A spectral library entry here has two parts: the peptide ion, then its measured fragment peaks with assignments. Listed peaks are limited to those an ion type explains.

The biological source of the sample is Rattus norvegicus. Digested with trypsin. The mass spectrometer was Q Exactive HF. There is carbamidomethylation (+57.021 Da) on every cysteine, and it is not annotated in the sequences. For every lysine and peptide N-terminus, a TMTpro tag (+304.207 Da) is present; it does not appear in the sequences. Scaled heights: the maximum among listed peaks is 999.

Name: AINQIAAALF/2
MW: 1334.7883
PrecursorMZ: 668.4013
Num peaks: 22
120.081 12 Imm-F
143.081 20 int(AA)
157.134 32 int(IA-CO)
166.086 19 y1
185.128 28 int(IA)
214.119 18 int(AAA)
243.109 33 int(NQ)
256.166 15 int(IAA)
279.170 33 y2
376.251 93 b1
489.335 118 b2
603.378 206 b3
703.442 29 a4
714.411 31 b4-NH3
731.437 999 b4
816.526 57 a5
827.494 23 b5-NH3
844.521 353 b5
898.531 22 b6-NH3
915.558 192 b6
986.595 43 b7
1057.632 22 b8
Probability correct: 0.99

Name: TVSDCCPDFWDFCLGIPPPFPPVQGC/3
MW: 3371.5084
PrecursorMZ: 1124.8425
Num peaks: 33
120.081 158 Imm-F
159.092 122 Imm-W
179.049 81 y1
195.113 55 int(PP)
213.087 106 int(PD)
274.122 45 int(CL)
294.181 60 int(PPV)
302.114 41 int(WD)
331.143 92 int(CLG)
342.181 81 int(PPF)
346.118 52 y3-H2O
360.156 74 int(PDF)
406.262 122 b1
422.240 84 int(PPVQ)
439.234 214 int(PPPF)
449.182 57 int(DFW)
505.331 421 b2
560.250 62 y5
592.363 61 b3
635.356 43 int(PPFPPV)
657.303 999 y6
661.262 157 int(PDFWD)
707.390 158 b4
867.420 181 b5
901.424 98 y8
998.477 250 y9
1027.451 774 b6
1095.530 934 y10
1239.531 377 b8
1358.605 80 a9
1386.599 453 b9
1572.678 178 b10
1687.698 120 b11
Probability correct: 0.99